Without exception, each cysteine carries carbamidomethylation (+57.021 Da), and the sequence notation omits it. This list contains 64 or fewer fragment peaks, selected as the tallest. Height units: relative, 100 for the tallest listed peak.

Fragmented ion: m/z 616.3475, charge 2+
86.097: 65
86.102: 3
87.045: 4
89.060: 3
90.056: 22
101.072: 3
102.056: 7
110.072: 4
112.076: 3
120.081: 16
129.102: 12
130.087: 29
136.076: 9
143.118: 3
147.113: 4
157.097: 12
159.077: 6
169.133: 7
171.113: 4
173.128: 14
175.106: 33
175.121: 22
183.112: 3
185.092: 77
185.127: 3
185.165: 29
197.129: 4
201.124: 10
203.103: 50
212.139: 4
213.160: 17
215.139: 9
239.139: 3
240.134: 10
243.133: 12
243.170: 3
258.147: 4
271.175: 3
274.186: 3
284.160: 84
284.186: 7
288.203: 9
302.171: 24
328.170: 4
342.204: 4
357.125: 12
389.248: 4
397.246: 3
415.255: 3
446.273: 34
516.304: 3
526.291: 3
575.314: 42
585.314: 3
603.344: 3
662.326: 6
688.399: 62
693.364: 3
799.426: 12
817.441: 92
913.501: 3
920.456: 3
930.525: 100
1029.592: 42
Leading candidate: TTVLELEGTLR
Match confidence: 0.99
Molecular formula: C53H94N14O19 | Precursor mass error: -1.2 ppm | Explained intensity: 81% | Bonds covered: 9 of 10 | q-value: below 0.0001 | Observed mass: 1230.680 Da | Residues whose order the peaks leave open: none
Fragment assignments: 930.525 -> y8, 817.441 -> y7, 284.160 -> b3-18, 185.092 -> b2-18, 86.097 -> immonium L/I, 688.399 -> y6, 203.103 -> b2, 575.314 -> y5, 1029.592 -> y9, 446.273 -> y4, 175.106 -> a2, 185.165 -> VL-28 internal, 302.171 -> b3, 175.121 -> y1, 213.160 -> VL internal, 173.128 -> TV-28 internal, 243.133 -> LE internal, 799.426 -> y7-18, 201.124 -> TV internal, 215.139 -> TL internal, 288.203 -> y2, 102.056 -> immonium E, 159.077 -> GT internal, 342.204 -> VLE internal, 389.248 -> y3, 197.129 -> TL-18 internal, 415.255 -> b4, 183.112 -> TV-18 internal, 397.246 -> b4-18, 271.175 -> y2-17, 526.291 -> b5-18, 913.501 -> y8-17

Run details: The sample was sourced from Myxococcus xanthus DK 1622. Conditions of this sample: strain: DK1622 derivative. Peptides were produced with trypsin as the protease. Spectrometer: Q Exactive.